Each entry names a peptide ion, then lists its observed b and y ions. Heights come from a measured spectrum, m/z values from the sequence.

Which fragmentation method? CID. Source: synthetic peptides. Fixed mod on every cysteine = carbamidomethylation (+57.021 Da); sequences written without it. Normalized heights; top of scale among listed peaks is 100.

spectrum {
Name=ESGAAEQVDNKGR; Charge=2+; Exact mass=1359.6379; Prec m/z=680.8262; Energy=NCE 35
m/z (Th)	relative abundance	Ion
232.140	4	y2
473.241	4	y8++
474.278	28	y4
508.760	16	y9++
544.278	100	y10++
545.220	36	b6
565.260	8	b11++
572.789	24	y11++
589.305	28	y5
616.305	28	y12++
688.374	12	y6
772.347	4	b8
816.432	96	y7
887.374	8	b9
945.475	20	y8
1016.512	16	y9
}

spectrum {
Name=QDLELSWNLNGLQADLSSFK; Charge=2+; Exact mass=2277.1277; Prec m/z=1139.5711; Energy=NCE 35
m/z (Th)	relative abundance	Ion
381.213	10	y3
468.245	21	y4
581.329	11	y5
686.336	18	b6
696.356	25	y6
767.393	49	y7
872.415	30	b7
895.452	56	y8
896.965	12	y16++
986.458	15	b8
1008.536	12	y9
1018.028	4	y18++
1065.557	61	y10
1099.542	32	b9
1179.600	100	y11
1213.585	10	b10
1270.606	3	b11
1292.684	53	y12
1383.690	19	b12
1406.727	89	y13
1511.749	10	b13
1582.786	10	b14
1592.807	50	y14
1679.839	2	y15
1792.923	4	y16
1810.897	7	b16
}

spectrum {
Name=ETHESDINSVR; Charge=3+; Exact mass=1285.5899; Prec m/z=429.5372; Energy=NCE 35
m/z (Th)	relative abundance	Ion
175.119	6	y1
238.135	20	y4++
274.187	9	y2
294.677	10	y5++
350.133	4	b6++
352.190	3	y6++
361.219	36	y3
406.675	30	b7++
463.696	9	b8++
475.262	100	y4
507.212	3	b9++
579.281	4	y10++
588.346	3	y5
699.258	10	b6
703.373	4	y6
812.342	6	b7
}

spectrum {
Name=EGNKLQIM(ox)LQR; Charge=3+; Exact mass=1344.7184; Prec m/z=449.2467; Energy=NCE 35
m/z (Th)	relative abundance	Ion
175.119	16	y1
208.634	5	y3++
282.152	30	y4++
301.114	4	b3
303.178	25	y2
335.680	2	b6++
338.694	100	y5++
392.222	2	b7++
402.723	30	y6++
416.262	68	y3
429.209	2	b4
459.266	88	y7++
522.281	5	b9++
523.313	9	y8++
542.293	4	b5
563.297	77	y4
580.334	5	y9++
586.311	5	b10++
608.845	2	y10++
676.381	40	y5
930.471	4	b8
}

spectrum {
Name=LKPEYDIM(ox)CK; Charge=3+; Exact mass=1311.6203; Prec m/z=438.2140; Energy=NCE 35
m/z (Th)	relative abundance	Ion
227.593	6	y3++
242.186	17	b2
284.135	13	y4++
307.143	6	y2
316.176	8	b5++
341.649	9	y5++
373.690	24	b6++
423.180	6	y6++
430.232	12	b7++
454.179	44	y3
468.282	2	b4
503.749	2	b8++
536.228	100	y8++
567.263	24	y4
583.765	1	b9++
600.275	15	y9++
631.345	4	b5
682.290	14	y5
746.372	16	b6
845.353	2	y6
}

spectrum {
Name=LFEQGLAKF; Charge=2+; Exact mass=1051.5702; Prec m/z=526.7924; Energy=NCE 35
m/z (Th)	relative abundance	Ion
166.086	23	y1
239.655	2	y4++
261.160	31	b2
294.181	24	y2
365.218	13	y3
390.202	9	b3
396.716	2	y7++
444.253	54	b8++
470.250	10	y8++
478.302	10	y4
518.261	100	b4
535.324	12	y5
575.282	4	b5
663.382	12	y6
688.366	19	b6
759.404	49	b7
792.425	60	y7
887.499	54	b8
939.493	9	y8
}

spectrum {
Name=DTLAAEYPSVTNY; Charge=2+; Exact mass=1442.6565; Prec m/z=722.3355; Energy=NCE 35
m/z (Th)	relative abundance	Ion
296.124	3	y2
330.166	2	b3
397.172	7	y3
401.203	7	b4
472.240	9	b5
496.240	2	y4
583.272	22	y5
601.283	59	b6
680.325	58	y6
764.346	35	b7
843.388	100	y7
861.399	3	b8
948.431	2	b9
972.431	16	y8
1043.468	17	y9
1047.499	11	b10
1114.505	3	y10
1148.547	5	b11
1262.590	4	b12
}

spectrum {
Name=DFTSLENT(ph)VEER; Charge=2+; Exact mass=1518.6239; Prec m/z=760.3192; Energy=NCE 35
m/z (Th)	relative abundance	Ion
263.103	7	b2
304.162	20	y2
364.150	10	b3
414.168	2	y6++
433.204	66	y3
451.182	3	b4
532.273	15	y4
535.232	6	y8++
564.266	11	b5
578.748	7	y9++
629.272	67	y10++
693.309	29	b6
702.806	100	y11++
713.287	16	y5
807.352	6	b7
827.329	39	y6
956.372	31	y7
988.366	2	b8
1069.456	23	y8
1087.434	6	b9
1156.488	24	y9
1216.477	4	b10
1257.536	5	y10
1345.520	4	b11
}

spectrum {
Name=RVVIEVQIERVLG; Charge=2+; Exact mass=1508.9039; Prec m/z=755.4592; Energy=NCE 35
m/z (Th)	relative abundance	Ion
256.177	2	b2
288.192	1	y3
348.724	1	b6++
355.245	5	b3
412.753	3	b7++
444.293	31	y4
457.277	2	y8++
468.329	11	b4
469.295	5	b8++
521.798	4	y9++
533.816	7	b9++
573.336	7	y5
578.340	2	y10++
597.372	61	b5
611.867	100	b10++
627.874	3	y11++
661.401	25	b11++
677.409	2	y12++
686.420	11	y6
696.440	25	b6
717.943	35	b12++
814.478	9	y7
824.499	38	b7
913.547	60	y8
937.583	32	b8
1042.589	32	y9
1066.625	52	b9
1155.673	16	y10
1254.742	28	y11
1353.810	27	y12
}

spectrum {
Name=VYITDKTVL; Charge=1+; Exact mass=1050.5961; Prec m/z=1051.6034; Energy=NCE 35
m/z (Th)	relative abundance	Ion
376.223	3	b3
460.313	6	y4
477.271	5	b4
575.340	5	y5
592.298	15	b5
676.388	7	y6
720.393	23	b6
789.472	4	y7
821.440	63	b7
920.509	100	b8
}

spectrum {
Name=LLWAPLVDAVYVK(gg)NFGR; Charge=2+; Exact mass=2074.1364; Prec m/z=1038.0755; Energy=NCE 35
m/z (Th)	relative abundance	Ion
379.209	6	y3
413.255	16	b3
484.292	25	b4
493.252	15	y4
548.799	3	y8++
581.345	4	b5
584.317	3	y9++
691.365	2	y11++
694.429	10	b6
735.390	40	y5
793.497	18	b7
796.433	55	y13++
831.952	19	y14++
834.458	31	y6
848.975	7	b14++
908.524	11	b8
922.509	3	b15++
924.991	31	y15++
951.020	5	b16++
979.561	17	b9
981.533	14	y16++
997.521	67	y7
1078.630	13	b10
1096.590	22	y8
1167.627	28	y9
1241.693	9	b11
1282.654	49	y10
1340.761	12	b12
1381.722	16	y11
1494.806	4	y12
1582.899	4	b13
1591.859	100	y13
1662.896	8	y14
1696.942	4	b14
1844.010	4	b15
1848.976	2	y15
1901.032	5	b16
}

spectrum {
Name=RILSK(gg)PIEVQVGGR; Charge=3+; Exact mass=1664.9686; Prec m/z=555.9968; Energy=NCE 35
m/z (Th)	relative abundance	Ion
175.119	3	y1
232.140	5	y2
258.648	2	y5++
270.192	6	b2
289.162	35	y3
308.182	2	y6++
356.727	8	b5++
372.704	2	y7++
383.277	44	b3
388.230	51	y4
405.253	11	b6++
429.246	2	y8++
461.795	91	b7++
470.309	22	b4
477.772	76	y9++
516.289	65	y5
526.317	100	b8++
575.851	45	b9++
598.841	5	y10++
615.357	95	y6
639.880	37	b10++
642.357	5	y11++
689.414	26	b11++
712.446	74	b5
717.925	7	b12++
744.400	91	y7
746.436	6	b13++
755.441	2	y13++
809.499	1	b6
857.484	10	y8
922.583	10	b7
954.537	34	y9
1051.626	4	b8
1150.694	2	b9
}